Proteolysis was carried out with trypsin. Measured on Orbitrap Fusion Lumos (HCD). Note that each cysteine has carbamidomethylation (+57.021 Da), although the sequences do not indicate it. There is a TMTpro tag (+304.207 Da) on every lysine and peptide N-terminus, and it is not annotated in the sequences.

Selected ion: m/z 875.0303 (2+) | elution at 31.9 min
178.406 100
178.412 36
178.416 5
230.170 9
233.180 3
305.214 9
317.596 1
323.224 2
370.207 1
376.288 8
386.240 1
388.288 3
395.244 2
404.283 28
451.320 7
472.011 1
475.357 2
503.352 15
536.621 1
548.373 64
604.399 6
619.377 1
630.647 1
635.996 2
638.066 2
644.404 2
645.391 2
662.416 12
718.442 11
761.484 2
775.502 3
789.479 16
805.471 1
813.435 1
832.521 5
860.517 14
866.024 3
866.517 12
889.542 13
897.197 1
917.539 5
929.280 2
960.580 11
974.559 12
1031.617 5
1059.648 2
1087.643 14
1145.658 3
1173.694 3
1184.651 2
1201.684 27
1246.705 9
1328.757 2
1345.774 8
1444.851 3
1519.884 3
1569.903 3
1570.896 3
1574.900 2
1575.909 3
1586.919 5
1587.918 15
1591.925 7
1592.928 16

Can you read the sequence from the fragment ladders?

Precursor at m/z 875.0303 and 2+, hence neutral mass 1748.046 Da.

y ions, from the C-terminus, starting at water plus a proton (19.018):
y1 451.320: +432.302 = K(+304.21)
y2 548.373: +97.053 = P
y3 662.416: +114.043 = N
y4 775.502: +113.086 = L/I
y5 832.521: +57.019 = G
y6 889.542: +57.021 = G
y7 960.580: +71.038 = A
y8 1031.617: +71.037 = A
y9 1145.658: +114.041 = N
y10 1246.705: +101.047 = T
y11 1345.774: +99.069 = V
Remainder from the last y ion to MH+: 403.28 = V with the terminal +304.21

b ladder, starting at 1.007 for a proton, read from the N-terminus:
b1 404.283: +403.276 = V with the terminal +304.21
b2 503.352: +99.069 = V
b3 604.399: +101.047 = T
b4 718.442: +114.043 = N
b5 789.479: +71.037 = A
b6 860.517: +71.038 = A
b7 917.539: +57.022 = G
b8 974.559: +57.020 = G
b9 1087.643: +113.084 = L/I
b10 1201.684: +114.041 = N
From the last b ion to the whole peptide (MH+ - H2O): 529.36 = a gap (could be K(+304.21) + P, in either order)

Sequence matched: VVTNAAGGLNPK (theoretical mass 1748.044 Da). The masses do not tell L from I, so that choice is not read from the ladders.

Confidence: almost certain, 99%
Fragment assignments: 305.214: tag ion, 376.288: a1, 404.283: b1, 451.320: y1, 475.357: a2, 503.352: b2, 548.373: y2, 604.399: b3, 644.404: y3-H2O, 645.391: y3-NH3, 662.416: y3, 718.442: b4, 761.484: a5, 775.502: y4, 789.479: b5, 832.521: y5, 860.517: b6, 866.024: precursor-H2O++, 866.517: precursor-NH3++, 889.542: y6, 917.539: b7, 960.580: y7, 974.559: b8, 1031.617: y8, 1059.648: a9, 1087.643: b9, 1145.658: y9, 1173.694: a10, 1184.651: b10-NH3, 1201.684: b10, 1246.705: y10, 1328.757: y11-NH3, 1345.774: y11